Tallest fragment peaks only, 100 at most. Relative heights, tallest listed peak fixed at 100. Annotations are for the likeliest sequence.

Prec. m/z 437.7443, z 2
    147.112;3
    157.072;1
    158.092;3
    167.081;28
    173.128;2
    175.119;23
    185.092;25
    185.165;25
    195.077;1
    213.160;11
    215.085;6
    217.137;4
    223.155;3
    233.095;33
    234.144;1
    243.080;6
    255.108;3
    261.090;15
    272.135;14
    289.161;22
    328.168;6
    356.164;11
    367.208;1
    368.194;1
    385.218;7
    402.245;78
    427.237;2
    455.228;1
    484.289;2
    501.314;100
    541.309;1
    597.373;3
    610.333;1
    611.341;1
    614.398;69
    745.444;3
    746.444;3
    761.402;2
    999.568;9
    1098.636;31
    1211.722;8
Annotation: 175.119 y1 +R; 289.161 y2 +N; 402.245 y3 +I; 501.314 y4 +V; 614.398 y5 +I; 745.444 y6 +M; 261.090 b2 +EM; 158.092 y1-NH3; 272.135 y2-NH3; 385.218 y3-NH3; 484.289 y4-NH3; 597.373 y5-NH3; 243.080 b2-H2O; 356.164 b3-H2O; 455.228 b4-H2O; 233.095 a2; 185.165 int. IV-CO; 213.160 int. IV
Best candidate: EMIVINR (prob. 99%)
Theoretical neutral mass: 873.4742 Da; Precursor error: -0.2 ppm; Intensity explained: 75%; Bonds covered: 6 of 6; Source protein: Isoleucine--tRNA ligase, cytoplasmic (iars-1, Q21926); Species: Caenorhabditis elegans; Measured neutral mass: 873.474 Da

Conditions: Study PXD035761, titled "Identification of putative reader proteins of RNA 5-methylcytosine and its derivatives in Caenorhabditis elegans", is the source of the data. This one is from Caenorhabditis elegans. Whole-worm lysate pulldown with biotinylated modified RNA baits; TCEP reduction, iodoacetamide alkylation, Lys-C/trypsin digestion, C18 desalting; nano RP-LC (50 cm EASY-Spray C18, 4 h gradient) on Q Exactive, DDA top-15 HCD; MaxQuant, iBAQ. Recorded for this sample: material: whole worm lysate, RNA bait pulldown; time: gravid adult; medium: NGM plates with E. coli HB101. Protease: trypsin. Mass spectrometer: Q Exactive. Charge deconvolution was applied to those fragments whose charge was readable.